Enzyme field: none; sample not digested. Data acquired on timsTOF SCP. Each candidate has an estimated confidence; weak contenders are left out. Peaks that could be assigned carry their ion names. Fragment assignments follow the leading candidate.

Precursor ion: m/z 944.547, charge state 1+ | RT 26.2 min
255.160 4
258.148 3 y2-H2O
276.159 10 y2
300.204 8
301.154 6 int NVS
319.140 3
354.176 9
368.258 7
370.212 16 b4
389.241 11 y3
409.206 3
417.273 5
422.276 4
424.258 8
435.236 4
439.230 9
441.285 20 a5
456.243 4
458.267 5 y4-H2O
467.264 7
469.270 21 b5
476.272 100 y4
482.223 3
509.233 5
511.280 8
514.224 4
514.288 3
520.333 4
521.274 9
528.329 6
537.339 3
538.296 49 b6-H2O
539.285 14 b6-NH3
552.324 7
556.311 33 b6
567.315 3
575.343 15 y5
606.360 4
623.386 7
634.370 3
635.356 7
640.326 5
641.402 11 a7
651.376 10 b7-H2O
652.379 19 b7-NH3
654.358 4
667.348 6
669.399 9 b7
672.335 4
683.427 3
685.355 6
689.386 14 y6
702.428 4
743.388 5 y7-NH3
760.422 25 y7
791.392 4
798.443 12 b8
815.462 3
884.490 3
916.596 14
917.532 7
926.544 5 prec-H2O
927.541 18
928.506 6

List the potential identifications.
ALANVSIEK [near certain, 99%]

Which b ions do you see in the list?
b4, b5, b6, b7 and b8.

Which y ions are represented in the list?
y2, y3, y4, y5, y6 and y7.

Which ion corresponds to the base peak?
m/z 476.272 is labelled y4, which refers to the last 4 residues (SIEK), charge 1+.

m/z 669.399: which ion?
m/z 669.399 is assigned as b7, that is, the first 7 residues (ALANVSI), charge 1+.